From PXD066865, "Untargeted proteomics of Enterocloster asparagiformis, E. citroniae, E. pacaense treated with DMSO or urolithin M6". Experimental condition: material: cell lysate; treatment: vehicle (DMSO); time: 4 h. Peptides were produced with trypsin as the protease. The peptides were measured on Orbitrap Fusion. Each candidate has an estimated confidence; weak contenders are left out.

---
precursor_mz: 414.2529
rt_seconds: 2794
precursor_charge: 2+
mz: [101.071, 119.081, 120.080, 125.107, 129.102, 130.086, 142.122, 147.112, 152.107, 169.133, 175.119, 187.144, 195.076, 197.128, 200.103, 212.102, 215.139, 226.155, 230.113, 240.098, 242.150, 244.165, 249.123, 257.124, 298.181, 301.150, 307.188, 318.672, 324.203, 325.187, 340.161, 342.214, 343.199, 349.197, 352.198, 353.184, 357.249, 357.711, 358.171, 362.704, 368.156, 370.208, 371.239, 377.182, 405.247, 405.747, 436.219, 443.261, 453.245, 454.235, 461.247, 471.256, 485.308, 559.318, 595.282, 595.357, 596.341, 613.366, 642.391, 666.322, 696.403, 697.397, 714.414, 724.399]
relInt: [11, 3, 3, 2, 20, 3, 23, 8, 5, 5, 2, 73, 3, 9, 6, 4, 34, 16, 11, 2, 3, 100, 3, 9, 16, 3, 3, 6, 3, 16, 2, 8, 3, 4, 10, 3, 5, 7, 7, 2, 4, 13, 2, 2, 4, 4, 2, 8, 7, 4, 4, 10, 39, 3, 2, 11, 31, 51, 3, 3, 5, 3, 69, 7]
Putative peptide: LTQAGLPK
Probability: 70%
Other candidates: ITQAGLPK - 30%
Peak labels under the best match:
y1: 147.112
y2: 244.165
y3: 357.249
y5: 485.308
y6: 613.366
y6++: 307.188
y7: 714.414
y7++: 357.711
b2: 215.139
b3: 343.199
b5: 471.256
y1-H2O: 129.102
y1-NH3: 130.086
y2-H2O: 226.155
y6-NH3: 596.341
y7-H2O: 696.403
y7-NH3++: 349.197
b2-H2O: 197.128
b3-H2O: 325.187
b5-H2O: 453.245
a2: 187.144
a5: 443.261
prec-H2O++: 405.247
QA internal: 200.103
TQ-H2O internal: 212.102
TQ internal: 230.113
AGL internal: 242.150
QAG internal: 257.124
TQA internal: 301.150
TQAG internal: 358.171
QAGL internal: 370.208
imm Q: 101.071